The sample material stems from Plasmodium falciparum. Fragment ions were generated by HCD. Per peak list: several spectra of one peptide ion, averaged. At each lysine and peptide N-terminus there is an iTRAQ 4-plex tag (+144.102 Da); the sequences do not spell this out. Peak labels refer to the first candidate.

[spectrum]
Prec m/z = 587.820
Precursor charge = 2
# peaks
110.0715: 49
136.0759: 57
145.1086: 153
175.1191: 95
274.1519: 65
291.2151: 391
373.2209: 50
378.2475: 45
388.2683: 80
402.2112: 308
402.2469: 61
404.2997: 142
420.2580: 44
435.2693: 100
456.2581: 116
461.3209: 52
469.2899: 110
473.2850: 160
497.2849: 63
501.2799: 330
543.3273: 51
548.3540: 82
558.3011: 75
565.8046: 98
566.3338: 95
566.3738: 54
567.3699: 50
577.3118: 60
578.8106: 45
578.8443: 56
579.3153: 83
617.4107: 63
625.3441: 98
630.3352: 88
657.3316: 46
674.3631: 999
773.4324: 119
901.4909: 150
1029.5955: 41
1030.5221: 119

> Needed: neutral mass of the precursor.
In daltons, 1173.625, from (m/z − 1.00728) × 2.

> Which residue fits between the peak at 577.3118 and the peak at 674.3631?
The two peaks differ by 97.0513; this matches proline (P), residue mass 97.0528.

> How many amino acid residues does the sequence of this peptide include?
Residues: 9.

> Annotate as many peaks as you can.
mz,ion
175.12,y(1) +R
373.22,y(3) +TP
577.31,y(5) +GF
674.36,y(6) +P
773.43,y(7) +V
901.49,y(8) +Q
274.15,b(1) +E
402.21,b(2) +Q
501.28,b(3) +V
657.33,y(6)-NH3
473.29,a(3)
578.81,precursor-H2O++
145.11,whole tag

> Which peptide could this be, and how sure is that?
EQVPGFTPR, confident

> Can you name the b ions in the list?
b1, b2 and b3.

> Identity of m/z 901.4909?
mz=901.4909; ion=y(8); description=the last 8 residues (QVPGFTPR), charge 1+

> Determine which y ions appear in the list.
y1, y3, y5, y6, y7 and y8.